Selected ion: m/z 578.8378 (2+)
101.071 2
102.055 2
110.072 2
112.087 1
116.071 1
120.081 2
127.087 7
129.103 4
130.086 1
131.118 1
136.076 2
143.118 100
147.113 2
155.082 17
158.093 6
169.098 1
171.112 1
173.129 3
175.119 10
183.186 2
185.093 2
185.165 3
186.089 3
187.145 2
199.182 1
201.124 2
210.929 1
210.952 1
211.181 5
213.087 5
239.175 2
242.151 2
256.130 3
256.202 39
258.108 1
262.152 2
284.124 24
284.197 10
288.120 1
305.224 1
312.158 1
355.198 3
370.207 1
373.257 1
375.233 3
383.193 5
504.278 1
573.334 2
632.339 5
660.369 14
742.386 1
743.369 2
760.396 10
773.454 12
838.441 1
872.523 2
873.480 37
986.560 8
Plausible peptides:
1. (cam)-IILQQEISR, 90%
Calculated mass: 1155.6612 Da; Precursor error: -0.1 ppm; Share of listed intensity explained: 64%; Cleavages seen: 8 of 8; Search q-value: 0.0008; Protein match: DNA topoisomerase (topB, Q0K5G1); Organism: Cupriavidus necator; Observed mass: 1155.661 Da
Marked peaks:
101.071 Imm-Q
102.055 Imm-E
112.087 Imm-R-NH3
143.118 a(1)
158.093 y(1)-NH3
171.112 b(1)
173.129 int IS-CO
175.119 y(1)
201.124 int IS
242.151 int LQ
256.202 a(2)
258.108 int QE
262.152 y(2)
284.197 b(2)
370.207 int LQQ
375.233 y(3)
504.278 y(4)
632.339 y(5)
742.386 y(6)-H2O
743.369 y(6)-NH3
760.396 y(6)
873.480 y(7)
986.560 y(8)

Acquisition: The material is from Cupriavidus necator H16. Sample conditions: strain: Re2058/pCB113 (derived from H16); material: promoter pull-down eluate from crude protein extract; medium: mineral salts medium with canola oil and urea; treatment: promoter DNA pull-down. Protease used: trypsin. Mass spectrometer: Q Exactive HF. Processing: isotope clusters collapsed and converted to charge 1; other peaks left as measured.